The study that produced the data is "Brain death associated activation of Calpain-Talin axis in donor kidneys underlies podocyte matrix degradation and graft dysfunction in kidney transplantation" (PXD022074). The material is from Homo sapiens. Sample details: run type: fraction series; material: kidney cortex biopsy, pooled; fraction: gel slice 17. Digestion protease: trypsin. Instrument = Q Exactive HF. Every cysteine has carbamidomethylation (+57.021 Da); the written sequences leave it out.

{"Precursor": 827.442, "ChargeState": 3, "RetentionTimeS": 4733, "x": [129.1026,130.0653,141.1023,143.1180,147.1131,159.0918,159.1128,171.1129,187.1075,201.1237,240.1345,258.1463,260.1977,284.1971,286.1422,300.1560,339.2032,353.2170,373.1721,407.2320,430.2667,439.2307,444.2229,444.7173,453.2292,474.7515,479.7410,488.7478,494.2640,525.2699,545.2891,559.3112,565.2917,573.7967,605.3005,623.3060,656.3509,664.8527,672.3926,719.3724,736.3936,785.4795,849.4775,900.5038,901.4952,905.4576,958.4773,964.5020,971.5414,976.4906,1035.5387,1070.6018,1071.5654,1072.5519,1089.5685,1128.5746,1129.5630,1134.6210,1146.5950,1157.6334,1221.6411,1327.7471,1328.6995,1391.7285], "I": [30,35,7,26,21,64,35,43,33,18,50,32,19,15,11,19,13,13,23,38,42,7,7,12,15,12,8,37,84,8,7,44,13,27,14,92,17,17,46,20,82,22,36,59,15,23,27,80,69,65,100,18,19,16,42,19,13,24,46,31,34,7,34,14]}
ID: (ac)-LKGYTNWAIGLSVADLIESM(ox)LK (70%) or something unlisted (30%)
Observed mass: 2479.304 Da
Labelled peaks:
m/z 129.1026: y1-H2O
m/z 147.1131: y1
m/z 159.0918: imm(W)
m/z 159.1128: internal-SV-CO
m/z 171.1129: b3++
m/z 187.1075: internal-SV
m/z 201.1237: internal-LS
m/z 240.1345: internal-GLS-H2O
m/z 258.1463: internal-GLS
m/z 260.1977: y2
m/z 284.1971: b2
m/z 286.1422: internal-VAD
m/z 300.1560: internal-ADL
m/z 373.1721: internal-SVAD
m/z 407.2320: y3
m/z 430.2667: y4-CH4SO
m/z 444.2229: b7-H2O++
m/z 444.7173: b7-NH3++
m/z 453.2292: b7++
m/z 479.7410: b8-H2O++
m/z 488.7478: b8++
m/z 494.2640: y4
m/z 545.2891: b9++
m/z 559.3112: y5-CH4SO
m/z 565.2917: b10-NH3++
m/z 573.7967: b10++
m/z 605.3005: y5-H2O
m/z 623.3060: y5
m/z 664.8527: b12-H2O++
m/z 672.3926: y6-CH4SO
m/z 719.3724: b6
m/z 736.3936: y6
m/z 785.4795: y7-CH4SO
m/z 849.4775: y7
m/z 900.5038: y8-CH4SO
m/z 905.4576: b7
m/z 958.4773: b8-H2O
m/z 964.5020: y8
m/z 971.5414: y9-CH4SO
m/z 976.4906: b8
m/z 1035.5387: y9
m/z 1071.5654: b9-H2O
m/z 1072.5519: b9-NH3
m/z 1089.5685: b9
m/z 1128.5746: b10-H2O
m/z 1129.5630: b10-NH3
m/z 1146.5950: b10
m/z 1221.6411: y11
m/z 1327.7471: y13-CH4SO
m/z 1328.6995: b12-H2O